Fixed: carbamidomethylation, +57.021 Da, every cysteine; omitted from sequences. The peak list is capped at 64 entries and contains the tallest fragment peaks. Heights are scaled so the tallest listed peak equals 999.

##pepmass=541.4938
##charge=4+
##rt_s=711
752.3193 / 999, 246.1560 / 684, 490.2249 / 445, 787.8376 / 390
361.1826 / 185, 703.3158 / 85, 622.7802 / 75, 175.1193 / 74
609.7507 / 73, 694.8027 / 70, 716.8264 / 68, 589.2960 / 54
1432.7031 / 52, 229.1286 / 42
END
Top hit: AVDRDDETRADSGDAVEDAR, 0.90
Chemical formula: C83H135N29O39 | Calculated mass: 2161.9472 Da | Matched intensity: 92% | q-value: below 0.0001 | Source protein: Flagellar hook length determination protein (CCNA_00944, A0A0H3C606) | Residues: 77-96 | Taxon: Caulobacter vibrioides | Measured neutral mass: 2161.946 Da | Residues whose order the peaks leave open: A1-D11, S12-G13
Fragment annotation:
- y1, 175.1193
- y2, 246.1560
- y3, 361.1826
- y4, 490.2249
- y5, 589.2960
- b11²⁺, 622.7802
- b13²⁺, 694.8027
- b14²⁺, 752.3193
- b15²⁺, 787.8376
- y2-NH3, 229.1286

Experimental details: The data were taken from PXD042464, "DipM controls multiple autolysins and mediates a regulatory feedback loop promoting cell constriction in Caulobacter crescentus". Sample species: Caulobacter vibrioides. Sample conditions: strain: NA1000 derivative; material: cells; extract: anti-FLAG co-immunoprecipitation after formaldehyde crosslinking. The sample was digested using trypsin. Measured on Q Exactive Plus (HCD).